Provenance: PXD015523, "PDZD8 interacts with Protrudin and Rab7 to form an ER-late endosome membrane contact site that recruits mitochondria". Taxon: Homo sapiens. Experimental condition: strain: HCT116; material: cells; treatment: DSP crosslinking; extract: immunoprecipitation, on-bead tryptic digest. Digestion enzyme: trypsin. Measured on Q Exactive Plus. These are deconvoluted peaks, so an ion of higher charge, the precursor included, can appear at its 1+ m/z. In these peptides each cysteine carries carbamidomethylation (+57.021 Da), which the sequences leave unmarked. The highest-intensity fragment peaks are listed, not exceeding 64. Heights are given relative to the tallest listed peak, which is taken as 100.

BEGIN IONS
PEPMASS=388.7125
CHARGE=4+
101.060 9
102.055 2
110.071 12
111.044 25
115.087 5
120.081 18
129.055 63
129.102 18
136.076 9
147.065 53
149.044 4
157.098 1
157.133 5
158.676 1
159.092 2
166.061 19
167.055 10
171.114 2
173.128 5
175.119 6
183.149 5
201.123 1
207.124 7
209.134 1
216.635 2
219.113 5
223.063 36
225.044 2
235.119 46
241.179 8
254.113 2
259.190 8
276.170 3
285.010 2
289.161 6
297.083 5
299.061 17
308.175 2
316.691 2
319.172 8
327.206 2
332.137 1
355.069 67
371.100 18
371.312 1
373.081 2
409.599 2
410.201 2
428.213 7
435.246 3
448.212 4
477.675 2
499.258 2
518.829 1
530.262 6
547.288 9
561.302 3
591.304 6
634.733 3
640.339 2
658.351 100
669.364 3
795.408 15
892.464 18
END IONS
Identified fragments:
y1: 175.119
y3: 319.172
y4: 448.212
y5: 561.302
y6: 658.351
y7: 795.408
y8: 892.464
b2: 276.170
b5: 547.288
y6-H2O: 640.339
b5-NH3: 530.262
imm. E: 102.055
imm. H: 110.071
imm. F: 120.081
Plausible peptides: {"FKPSSLPHPLEGSR": "99%"}
Modifications: none | Calculated monoisotopic mass: 1550.8205 Da | Precursor error: +0.2 ppm | Explained intensity: 29% | Bond coverage: 9 of 13 | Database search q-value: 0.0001 | From protein: Opioid growth factor receptor (OGFR, Q9NZT2) | Location: 295-308 | Protein's organism: Homo sapiens | Measured neutral mass: 1550.821 Da | Residues the ladder does not order: F1-K2, P3-S5, G12-S13